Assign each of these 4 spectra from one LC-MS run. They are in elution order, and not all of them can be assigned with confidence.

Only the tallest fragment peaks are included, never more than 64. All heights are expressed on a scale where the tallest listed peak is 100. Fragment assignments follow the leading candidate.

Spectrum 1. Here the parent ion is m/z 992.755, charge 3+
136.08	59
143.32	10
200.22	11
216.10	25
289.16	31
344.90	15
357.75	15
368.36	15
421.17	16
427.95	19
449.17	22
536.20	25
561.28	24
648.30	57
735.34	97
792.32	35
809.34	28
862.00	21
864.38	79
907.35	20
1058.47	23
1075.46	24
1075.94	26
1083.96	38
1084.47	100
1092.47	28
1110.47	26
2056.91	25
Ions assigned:
mz,ion
136.08,imm(Y)
216.10,b2
289.16,y3
449.17,b4-17
536.20,b5-17
561.28,y6
648.30,y7
735.34,y8
792.32,b7-17
809.34,b7
864.38,y9
1075.46,y20-18^2+
1075.94,y20-17^2+
1084.47,y20^2+
1110.47,y11
Interpretation: QSSYSQQPYNNQGQQQN(+0.98)MESSGSQGGR, 50%; alternatively QSSYSQQPYNNQGQQQ(+0.98)NMESSGSQGGR, 5%; alternatively QSSYSQQPYNNQGQQ(+0.98)QNMESSGSQGGR, 5%; alternatively QSSYSQQPYNN(+0.98)QGQQQNMESSGSQGGR, 5%
The peaks do not settle the modification site.

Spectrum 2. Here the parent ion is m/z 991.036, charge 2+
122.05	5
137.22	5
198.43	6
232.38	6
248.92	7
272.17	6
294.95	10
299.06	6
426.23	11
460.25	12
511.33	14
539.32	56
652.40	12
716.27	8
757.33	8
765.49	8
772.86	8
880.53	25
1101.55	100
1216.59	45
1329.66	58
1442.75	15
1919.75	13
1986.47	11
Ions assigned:
mz,ion
272.17,y2
426.23,b4
460.25,y4
511.33,a5
539.32,b5
652.40,b6
765.49,b7
880.53,b8
1101.55,y10
1216.59,y11
1329.66,y12
1442.75,y13
Interpretation: PSLQLILDPSNTEISTPR, 90%
Mods: none

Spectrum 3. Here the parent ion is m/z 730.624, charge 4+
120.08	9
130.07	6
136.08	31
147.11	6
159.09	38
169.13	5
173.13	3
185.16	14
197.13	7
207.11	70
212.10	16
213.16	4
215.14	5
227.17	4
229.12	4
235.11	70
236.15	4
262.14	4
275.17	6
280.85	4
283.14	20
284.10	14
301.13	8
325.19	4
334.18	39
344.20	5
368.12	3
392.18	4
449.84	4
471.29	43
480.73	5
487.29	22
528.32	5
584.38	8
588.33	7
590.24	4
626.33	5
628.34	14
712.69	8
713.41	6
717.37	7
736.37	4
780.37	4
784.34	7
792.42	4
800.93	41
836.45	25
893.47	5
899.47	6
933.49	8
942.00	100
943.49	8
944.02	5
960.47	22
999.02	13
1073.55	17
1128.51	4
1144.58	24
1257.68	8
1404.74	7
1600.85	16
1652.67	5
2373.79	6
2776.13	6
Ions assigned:
mz,ion
120.08,imm(F)
136.08,imm(Y)
147.11,y1
159.09,imm(W)
169.13,int. PV-28
185.16,int. VI-28
197.13,int. PV
207.11,a2
212.10,int. NP
213.16,int. VI
215.14,int. IT
235.11,b2
262.14,y2
283.14,int. PNA
301.13,int. WN
334.18,b3
344.20,int. PVF
480.73,y8^2+
487.29,y4
588.33,y5
626.33,int. PNAPVF
628.34,y17^3+
717.37,y6
736.37,b7
792.42,y14-17^2+
800.93,y14^2+
836.45,y15^2+
893.47,y16^2+
933.49,y17-17^2+
942.00,y17^2+
960.47,y8
999.02,y18^2+
1073.55,y9
1144.58,y10
1257.68,y11
1404.74,y12
1600.85,y14
Interpretation: AYVITGMWNPNAPVFLALNEETPKDK selected as M+1, 90%
Mods: none

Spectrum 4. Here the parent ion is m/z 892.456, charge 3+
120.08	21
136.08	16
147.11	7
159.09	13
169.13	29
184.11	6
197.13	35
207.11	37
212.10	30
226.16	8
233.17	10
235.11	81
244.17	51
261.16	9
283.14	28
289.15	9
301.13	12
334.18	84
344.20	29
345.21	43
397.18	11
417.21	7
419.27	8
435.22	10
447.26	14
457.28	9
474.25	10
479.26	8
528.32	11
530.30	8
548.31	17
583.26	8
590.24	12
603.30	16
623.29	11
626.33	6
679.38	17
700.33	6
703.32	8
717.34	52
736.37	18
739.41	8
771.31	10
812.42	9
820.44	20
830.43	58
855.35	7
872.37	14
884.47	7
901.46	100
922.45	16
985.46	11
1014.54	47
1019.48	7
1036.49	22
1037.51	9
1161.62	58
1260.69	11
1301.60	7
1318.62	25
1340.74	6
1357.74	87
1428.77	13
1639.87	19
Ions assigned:
mz,ion
120.08,imm(F)
136.08,imm(Y)
147.11,y1
159.09,imm(W)
169.13,int. PV-28
184.11,int. NP-28
197.13,int. PV
207.11,a2
212.10,int. NP
226.16,y2-18
233.17,int. FL-28
235.11,b2
244.17,y2
261.16,int. FL
283.14,int. PNA
301.13,int. WN
334.18,b3
344.20,int. PVF
345.21,y3
397.18,int. NPNA
419.27,a4
447.26,b4
457.28,int. PVFL
479.26,int. PNAPV
528.32,int. PVFLA
530.30,b5-18
548.31,b5
603.30,y5
626.33,int. PNAPVF
679.38,y12^2+
717.34,y6
736.37,b7
812.42,y7-18
820.44,y15^2+
830.43,y7
901.46,y8
922.45,b8
1014.54,y9
1036.49,b9
1161.62,y10
1260.69,y11
1301.60,b12-17
1318.62,b12
1357.74,y12
1428.77,y13
1639.87,y15
Interpretation: AYVITGMWNPNAPVFLALNEETPK, 99%
Mods: none

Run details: Derived from Homo sapiens. Cleavage enzyme: trypsin. The technique used to fragment the peptides was HCD.